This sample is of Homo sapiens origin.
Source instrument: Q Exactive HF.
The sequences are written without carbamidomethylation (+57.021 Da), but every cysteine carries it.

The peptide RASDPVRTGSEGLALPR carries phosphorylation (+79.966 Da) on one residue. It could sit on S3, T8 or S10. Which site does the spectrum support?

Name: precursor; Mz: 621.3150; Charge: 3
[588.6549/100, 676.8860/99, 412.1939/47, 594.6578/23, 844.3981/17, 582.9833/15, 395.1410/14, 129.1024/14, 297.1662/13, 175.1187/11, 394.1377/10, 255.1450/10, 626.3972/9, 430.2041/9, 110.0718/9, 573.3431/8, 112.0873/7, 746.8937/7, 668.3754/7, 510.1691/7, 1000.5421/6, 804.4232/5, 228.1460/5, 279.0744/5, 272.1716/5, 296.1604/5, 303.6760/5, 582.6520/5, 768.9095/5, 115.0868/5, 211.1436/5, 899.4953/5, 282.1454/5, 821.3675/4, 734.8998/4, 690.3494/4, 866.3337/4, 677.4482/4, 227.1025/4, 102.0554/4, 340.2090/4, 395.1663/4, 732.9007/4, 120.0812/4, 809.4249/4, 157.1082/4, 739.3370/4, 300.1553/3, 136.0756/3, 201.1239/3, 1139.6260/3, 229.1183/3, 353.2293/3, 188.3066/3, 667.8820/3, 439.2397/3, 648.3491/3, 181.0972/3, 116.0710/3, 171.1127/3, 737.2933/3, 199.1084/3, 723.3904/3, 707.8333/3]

Site = S3; peptide = RAS[Phospho]DPVRTGSEGLALPR. Placement on S3 fits b3 at 395.1410, b4 at 510.1691 and y13 2+ at 676.8860; placement on T8 does not. S3 fits b3 at 395.1410, b4 at 510.1691 and y13 2+ at 676.8860; the alternative, S10, fails to.

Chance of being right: 99%
Ion assignments: {"imm. E": 102.0554, "imm. R-NH3": 112.0873, "y1-H2O": 157.1082, "internal-GL": 171.1127, "y1": 175.1187, "internal-LP": 211.1436, "b2": 228.1460, "y2-NH3": 255.1450, "y2": 272.1716, "internal-EGL-H2O": 282.1454, "b3-H3PO4": 297.1662, "internal-EGL": 300.1553, "internal-PVR": 353.2293, "b3": 395.1410, "b4-H3PO4": 412.1939, "b4": 510.1691, "p-H3PO4 3+": 588.6549, "y6": 626.3972, "y13-H2O 2+": 667.8820, "y13-NH3 2+": 668.3754, "y13 2+": 676.8860, "b14-H3PO4 2+": 690.3494, "b14 2+": 739.3370, "b15-H3PO4 2+": 746.8937, "y15-H3PO4 2+": 768.9095, "y16-H3PO4 2+": 804.4232, "y9": 899.4953, "y10": 1000.5421, "y11-NH3": 1139.6260}